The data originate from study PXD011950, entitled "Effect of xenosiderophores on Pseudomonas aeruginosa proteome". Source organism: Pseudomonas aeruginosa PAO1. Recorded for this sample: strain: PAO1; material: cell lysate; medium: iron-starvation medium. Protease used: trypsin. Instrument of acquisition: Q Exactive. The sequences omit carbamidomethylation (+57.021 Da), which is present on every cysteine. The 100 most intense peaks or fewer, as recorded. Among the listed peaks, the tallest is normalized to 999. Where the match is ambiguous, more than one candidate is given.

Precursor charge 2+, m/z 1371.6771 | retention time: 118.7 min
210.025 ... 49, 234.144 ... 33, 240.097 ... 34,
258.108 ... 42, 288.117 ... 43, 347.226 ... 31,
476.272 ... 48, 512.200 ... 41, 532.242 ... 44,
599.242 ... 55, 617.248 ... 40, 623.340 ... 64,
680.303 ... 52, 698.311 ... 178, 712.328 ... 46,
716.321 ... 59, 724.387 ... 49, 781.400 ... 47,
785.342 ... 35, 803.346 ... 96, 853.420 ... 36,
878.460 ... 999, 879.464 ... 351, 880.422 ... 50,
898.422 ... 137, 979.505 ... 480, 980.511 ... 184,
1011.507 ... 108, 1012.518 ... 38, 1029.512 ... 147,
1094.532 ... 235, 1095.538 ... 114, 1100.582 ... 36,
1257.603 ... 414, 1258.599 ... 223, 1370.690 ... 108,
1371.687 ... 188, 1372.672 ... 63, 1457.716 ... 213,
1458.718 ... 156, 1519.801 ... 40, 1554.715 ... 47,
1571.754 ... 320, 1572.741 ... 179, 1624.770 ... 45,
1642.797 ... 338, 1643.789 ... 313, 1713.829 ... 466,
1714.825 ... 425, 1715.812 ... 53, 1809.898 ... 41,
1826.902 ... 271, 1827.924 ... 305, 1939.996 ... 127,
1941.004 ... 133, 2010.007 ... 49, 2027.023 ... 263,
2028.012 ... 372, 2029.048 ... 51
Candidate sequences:
1. SAEQGGSVSLLAANSIYDTPGTFELSK, probability 99%
Molecular formula: C119H188N30O44
Bond coverage: 19 of 26
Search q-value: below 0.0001
From protein: Outer membrane protein assembly factor BamC (PA1011, Q9I4W2)
Taxon: Pseudomonas aeruginosa
Precursor neutral mass: 2741.340 Da
Residues the ladder does not order: S1-E3, Q4-S7, S15-I16, S26-K27
Identified fragments:
234.144: y2
240.097: EQ-18 internal
258.108: EQ internal
288.117: b3
347.226: y3
476.272: y4
512.200: b6-18
532.242: PGTFE internal
599.242: b7-18
617.248: b7
623.340: y5
698.311: b8-18
716.321: b8
724.387: y6
781.400: y7
785.342: b9-18
803.346: b9
878.460: y8
879.464: y8 iso1
898.422: b10-18
979.505: y9
980.511: y9 iso1
1011.507: b11-18
1012.518: b11-18 iso1
1029.512: b11
1094.532: y10
1095.538: y10 iso1
1257.603: y11
1258.599: y11 iso1
1457.716: y13
1458.718: y13 iso1
1554.715: y14-17
1571.754: y14
1624.770: y15-18
1642.797: y15
1643.789: y15 iso1
1713.829: y16
1714.825: y16 iso1
1809.898: y17-17
1826.902: y17
1939.996: y18
1941.004: y18 iso1
2010.007: y19-17
2027.023: y19
2028.012: y19 iso1